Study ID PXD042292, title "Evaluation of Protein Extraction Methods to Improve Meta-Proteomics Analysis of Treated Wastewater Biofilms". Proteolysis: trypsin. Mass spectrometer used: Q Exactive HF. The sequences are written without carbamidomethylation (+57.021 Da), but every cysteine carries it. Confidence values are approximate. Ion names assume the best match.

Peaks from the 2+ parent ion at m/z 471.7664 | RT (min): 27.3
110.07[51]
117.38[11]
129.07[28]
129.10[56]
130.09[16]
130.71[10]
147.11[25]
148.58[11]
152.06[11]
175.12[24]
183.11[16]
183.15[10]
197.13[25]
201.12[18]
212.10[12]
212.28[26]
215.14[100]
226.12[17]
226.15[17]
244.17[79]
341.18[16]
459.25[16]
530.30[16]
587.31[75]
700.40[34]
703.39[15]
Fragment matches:
* 129.07 = internal GA
* 129.10 = y1-H2O
* 130.09 = y1-NH3
* 147.11 = y1
* 212.10 = internal NP
* 215.14 = a2
* 226.15 = y2-H2O
* 244.17 = y2
* 341.18 = y3-NH3
* 459.25 = y4
* 530.30 = y5
* 587.31 = y6
* 700.40 = y7
Peptide matches:
- EILGATNPK, 0.99
Modified residues: none; Formula: C41H71N11O14; Monoisotopic mass: 941.5182 Da; Error: +0.1 ppm; Protein match: Nucleoside diphosphate kinase (ndk, S7WW01); Protein's organism: Acinetobacter junii; Stretches of unproven order: E1-I2, T6-N7